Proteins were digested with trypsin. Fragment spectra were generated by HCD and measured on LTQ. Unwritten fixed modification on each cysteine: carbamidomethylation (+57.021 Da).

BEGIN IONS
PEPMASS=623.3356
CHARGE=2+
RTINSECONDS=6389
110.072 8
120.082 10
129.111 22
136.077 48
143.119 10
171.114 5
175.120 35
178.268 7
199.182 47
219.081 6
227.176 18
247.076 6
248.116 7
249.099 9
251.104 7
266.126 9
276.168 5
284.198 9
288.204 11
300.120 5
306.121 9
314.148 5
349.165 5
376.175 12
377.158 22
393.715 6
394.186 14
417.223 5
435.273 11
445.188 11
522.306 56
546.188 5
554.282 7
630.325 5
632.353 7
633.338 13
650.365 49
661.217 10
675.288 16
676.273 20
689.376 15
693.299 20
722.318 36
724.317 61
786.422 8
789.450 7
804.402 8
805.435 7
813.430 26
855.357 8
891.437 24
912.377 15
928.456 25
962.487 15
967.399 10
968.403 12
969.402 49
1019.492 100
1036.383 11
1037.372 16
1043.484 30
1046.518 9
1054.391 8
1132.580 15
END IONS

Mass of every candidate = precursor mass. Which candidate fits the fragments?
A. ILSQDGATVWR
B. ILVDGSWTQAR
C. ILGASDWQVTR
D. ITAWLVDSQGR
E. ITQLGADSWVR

(C)

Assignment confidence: confident, 99%
Assigned peaks: {"175.120": "y1", "199.182": "a2", "227.176": "b2", "276.168": "y2", "284.198": "b3", "689.376": "y5", "804.402": "y6", "891.437": "y7", "1019.492": "y9", "1132.580": "y10"}
Apparently also in the isolation window: QHGAPSDMDDYQSFLR (3+, m/z 622.94): b2 266.126, y2 288.204, b4 394.186, y3 435.273, y4 522.306, y5 650.365, b7 693.299, y6 813.430, y7 928.456, y8 1043.484, b10 1054.391